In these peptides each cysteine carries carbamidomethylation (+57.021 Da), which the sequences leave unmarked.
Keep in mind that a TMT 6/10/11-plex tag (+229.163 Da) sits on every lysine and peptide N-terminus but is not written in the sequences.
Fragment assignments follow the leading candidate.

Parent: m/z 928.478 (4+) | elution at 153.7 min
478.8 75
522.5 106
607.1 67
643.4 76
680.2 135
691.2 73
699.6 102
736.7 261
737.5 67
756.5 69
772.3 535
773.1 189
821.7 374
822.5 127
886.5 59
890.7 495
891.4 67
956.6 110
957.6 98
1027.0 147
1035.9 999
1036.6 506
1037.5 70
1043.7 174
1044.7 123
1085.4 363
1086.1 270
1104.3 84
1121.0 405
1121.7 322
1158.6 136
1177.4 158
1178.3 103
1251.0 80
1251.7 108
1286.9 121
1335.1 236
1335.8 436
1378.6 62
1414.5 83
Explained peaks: 1035.9 is y15++; 1085.4 is y16++ +V; 1121.0 is y17++ +A; 1177.4 is y18++ +L; 1251.0 is y19++ +F; 1335.1 is y21++ +PA; 1378.6 is y22++ +S; 643.4 is b4; 756.5 is b5 +L; 956.6 is b7 +EA; 478.8 is b7++; 1043.7 is b8 +S; 522.5 is b8++; 680.2 is b11++ +PAF; 821.7 is b14++ +LAV; 1104.3 is b17-H2O++; 1044.7 is b8 isotope
Assignment: VSVQLEASPAFLAVPEKEQETYCICGNGR
Assignment confidence: 0.90
Chemical formula: C156[13C]8H262N40[15N]2O51S2
Calculated mass: 3709.8850 Da
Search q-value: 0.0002
Taxon: Bos taurus
Neutral mass: 3709.883 Da

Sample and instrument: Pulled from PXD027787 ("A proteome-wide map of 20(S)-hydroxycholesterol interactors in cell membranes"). Sample origin: Mus musculus. Sample conditions: strain: NIH3T3; material: cell lysate; extract: biotinylated 20(S)-hydroxycholesterol probe pulldown; method: TMT6plex labelling, real-time search. The sample was digested using trypsin. Fragmented by CID. MS2 resolution: low (0.5 m/z tolerance).